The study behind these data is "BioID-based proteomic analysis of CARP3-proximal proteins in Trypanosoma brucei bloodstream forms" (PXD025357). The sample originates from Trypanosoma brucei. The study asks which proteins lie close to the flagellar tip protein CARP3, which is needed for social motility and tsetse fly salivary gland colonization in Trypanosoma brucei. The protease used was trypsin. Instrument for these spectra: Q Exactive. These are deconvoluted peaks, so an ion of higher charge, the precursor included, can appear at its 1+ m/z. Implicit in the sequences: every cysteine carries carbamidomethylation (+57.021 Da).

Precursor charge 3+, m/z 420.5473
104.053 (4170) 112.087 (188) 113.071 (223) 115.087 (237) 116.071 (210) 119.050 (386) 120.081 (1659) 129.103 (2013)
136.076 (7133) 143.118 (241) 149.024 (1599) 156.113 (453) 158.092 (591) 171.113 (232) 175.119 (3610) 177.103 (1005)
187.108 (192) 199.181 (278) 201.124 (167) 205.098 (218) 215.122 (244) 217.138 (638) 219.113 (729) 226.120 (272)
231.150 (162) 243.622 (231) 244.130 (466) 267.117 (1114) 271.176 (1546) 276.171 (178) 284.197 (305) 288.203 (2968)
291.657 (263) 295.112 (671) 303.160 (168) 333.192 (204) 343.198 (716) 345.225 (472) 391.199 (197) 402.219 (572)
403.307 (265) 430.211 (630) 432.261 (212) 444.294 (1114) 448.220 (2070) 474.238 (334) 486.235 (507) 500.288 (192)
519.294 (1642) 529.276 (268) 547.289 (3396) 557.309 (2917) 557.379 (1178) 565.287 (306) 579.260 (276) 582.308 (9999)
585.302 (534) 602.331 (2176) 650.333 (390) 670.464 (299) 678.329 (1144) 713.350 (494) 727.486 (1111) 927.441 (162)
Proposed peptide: GFKDVMYMLR
Confidence in the match: 99%
Formula: C57H90N14O14S2
Mass error: -0.1 ppm
Matched intensity: 70%
Bond coverage: 7 of 9
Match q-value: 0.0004
Protein: Paraflagellar rod component (Tb10.6k15.0810, Q38A18)
Protein's organism: Trypanosoma brucei
Neutral mass: 1258.620 Da
Matched peaks:
- y1, 175.119
- y2, 288.203
- y4, 582.308
- y4(2+), 291.657
- y5, 713.350
- y7, 927.441
- b2, 205.098
- b3, 333.192
- b4, 448.220
- b5, 547.289
- b6, 678.329
- y1-NH3, 158.092
- y2-NH3, 271.176
- y3-NH3, 402.219
- y4-NH3, 565.287
- b4-H2O, 430.211
- b5-H2O, 529.276
- a2, 177.103
- a5, 519.294
- a6, 650.333
- KD internal, 244.130
- MY-CO internal, 267.117
- FK internal, 276.171
- MY internal, 295.112
- KDV internal, 343.198
- FKD internal, 391.199
- KDVM internal, 474.238
- Imm-M, 104.053
- Imm-R-NH3, 112.087
- Imm-F, 120.081
- Imm-Y, 136.076